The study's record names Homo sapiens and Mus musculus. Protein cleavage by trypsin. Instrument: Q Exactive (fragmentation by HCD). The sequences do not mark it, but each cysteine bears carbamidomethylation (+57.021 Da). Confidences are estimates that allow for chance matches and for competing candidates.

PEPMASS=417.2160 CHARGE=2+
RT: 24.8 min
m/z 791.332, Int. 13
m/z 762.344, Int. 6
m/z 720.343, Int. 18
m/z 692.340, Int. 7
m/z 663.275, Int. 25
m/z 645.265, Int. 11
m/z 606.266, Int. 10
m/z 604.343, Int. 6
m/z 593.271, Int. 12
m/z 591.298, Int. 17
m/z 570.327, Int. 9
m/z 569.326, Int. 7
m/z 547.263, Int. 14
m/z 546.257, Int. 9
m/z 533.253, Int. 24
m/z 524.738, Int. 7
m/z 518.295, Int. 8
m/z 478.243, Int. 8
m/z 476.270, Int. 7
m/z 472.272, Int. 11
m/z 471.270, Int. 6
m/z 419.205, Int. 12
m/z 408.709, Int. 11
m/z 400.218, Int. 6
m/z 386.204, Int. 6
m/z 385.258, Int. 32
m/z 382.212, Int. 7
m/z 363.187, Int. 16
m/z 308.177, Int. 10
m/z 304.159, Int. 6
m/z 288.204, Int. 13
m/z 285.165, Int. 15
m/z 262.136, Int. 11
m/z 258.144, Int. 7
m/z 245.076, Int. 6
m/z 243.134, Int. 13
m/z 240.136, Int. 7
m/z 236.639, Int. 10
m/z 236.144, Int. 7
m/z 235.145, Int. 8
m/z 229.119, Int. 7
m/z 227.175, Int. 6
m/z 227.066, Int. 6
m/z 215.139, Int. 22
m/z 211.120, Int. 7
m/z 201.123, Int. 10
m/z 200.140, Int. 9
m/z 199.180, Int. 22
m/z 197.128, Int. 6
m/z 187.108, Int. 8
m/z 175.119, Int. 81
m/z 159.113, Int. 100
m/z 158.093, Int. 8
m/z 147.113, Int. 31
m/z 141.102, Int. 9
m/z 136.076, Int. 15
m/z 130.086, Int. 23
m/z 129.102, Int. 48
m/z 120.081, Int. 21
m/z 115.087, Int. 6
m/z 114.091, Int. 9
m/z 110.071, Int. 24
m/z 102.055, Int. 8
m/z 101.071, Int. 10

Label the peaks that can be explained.
147.113 y(1) +K | 262.136 y(2) +D | 363.187 y(3) +T | 476.270 y(4) +I | 591.298 y(5) +D | 720.343 y(6) +E | 243.134 b(2) +IE | 129.102 y(1)-H2O | 130.086 y(1)-NH3 | 215.139 a(2) | 102.055 imm E

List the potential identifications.
IEDITDK
ID confidence: 0.99

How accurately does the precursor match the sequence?
That is an error of -0.4 ppm, since the calculated m/z is 417.2162.

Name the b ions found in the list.
b2.

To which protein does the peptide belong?
Dehydrogenase/reductase SDR family member 9 (DHRS9, Q9BPW9, Homo sapiens), residues 24 to 30.